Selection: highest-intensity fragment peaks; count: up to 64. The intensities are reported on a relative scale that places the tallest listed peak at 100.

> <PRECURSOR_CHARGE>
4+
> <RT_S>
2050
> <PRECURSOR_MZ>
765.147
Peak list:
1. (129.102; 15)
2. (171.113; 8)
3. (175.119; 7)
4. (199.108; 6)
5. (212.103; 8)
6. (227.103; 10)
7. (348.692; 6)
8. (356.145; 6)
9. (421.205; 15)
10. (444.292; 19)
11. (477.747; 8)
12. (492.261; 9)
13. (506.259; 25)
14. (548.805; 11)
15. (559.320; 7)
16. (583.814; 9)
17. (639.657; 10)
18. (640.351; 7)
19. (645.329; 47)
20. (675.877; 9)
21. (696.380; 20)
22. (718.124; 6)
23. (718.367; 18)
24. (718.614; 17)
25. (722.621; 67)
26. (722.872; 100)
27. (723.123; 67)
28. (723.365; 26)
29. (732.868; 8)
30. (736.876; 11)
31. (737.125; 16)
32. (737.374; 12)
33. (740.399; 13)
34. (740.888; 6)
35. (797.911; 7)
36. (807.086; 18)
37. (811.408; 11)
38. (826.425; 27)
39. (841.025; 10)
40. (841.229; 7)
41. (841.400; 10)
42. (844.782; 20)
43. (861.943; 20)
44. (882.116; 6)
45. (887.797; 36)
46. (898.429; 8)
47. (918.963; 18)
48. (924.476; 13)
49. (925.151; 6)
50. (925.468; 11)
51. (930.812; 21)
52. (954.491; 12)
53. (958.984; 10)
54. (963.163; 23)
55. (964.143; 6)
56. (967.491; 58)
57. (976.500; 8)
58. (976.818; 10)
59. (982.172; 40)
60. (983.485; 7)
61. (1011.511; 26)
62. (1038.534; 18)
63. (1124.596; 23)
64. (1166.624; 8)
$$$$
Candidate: LGPEEITRDIPNAGDEALKNLDHDGVIR
Probability: 0.99
Modifications: none; Elemental formula: C130H213N39O46; Explained intensity: 78%; Bonds covered: 21 of 27; Taxon: Akkermansia muciniphila; Stretches of unproven order: T7-D9, A17-L18, N20-L21, G25-I27
Matched peaks: {"171.11": "b2+", "175.12": "y1+", "199.11": "int(PE-CO)", "212.10": "int(PN)", "227.10": "int(PE)", "348.69": "y6++", "356.15": "int(PEE)", "444.29": "y4+", "506.26": "b9++", "559.32": "y5+", "583.81": "y10++", "645.33": "y18+++", "675.88": "y12++", "696.38": "y6+", "722.62": "y26++++", "722.87": "y26++++ isotope", "723.12": "y26++++ 2nd isotope", "723.37": "b14-H2O++", "736.88": "y27++++", "737.13": "y27++++ isotope", "737.37": "y27++++ 2nd isotope", "740.40": "y13++", "797.91": "y14++", "807.09": "y22+++", "811.41": "y7+", "826.43": "y15++", "844.78": "y23+++", "861.94": "y16++", "887.80": "y24+++", "918.96": "y17++", "930.81": "y25+++", "958.98": "y18-NH3++", "963.16": "y26+++", "967.49": "y18++", "982.17": "y27+++", "1011.51": "b9+", "1038.53": "y9+", "1124.60": "b10+", "1166.62": "y10+"}

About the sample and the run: The material is from Akkermansia muciniphila ATCC BAA-835. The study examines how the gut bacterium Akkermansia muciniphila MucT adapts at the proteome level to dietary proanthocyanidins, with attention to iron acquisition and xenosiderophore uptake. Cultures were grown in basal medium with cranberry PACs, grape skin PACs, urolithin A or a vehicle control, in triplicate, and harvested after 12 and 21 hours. Conditions of this sample: strain: MucT (ATCC BAA-835); material: cells; medium: basal medium; treatment: vehicle control; time: 12 h. Proteins were subjected to digestion with trypsin. Fragmentation was carried out by HCD, with Orbitrap Exploris 480 as the instrument.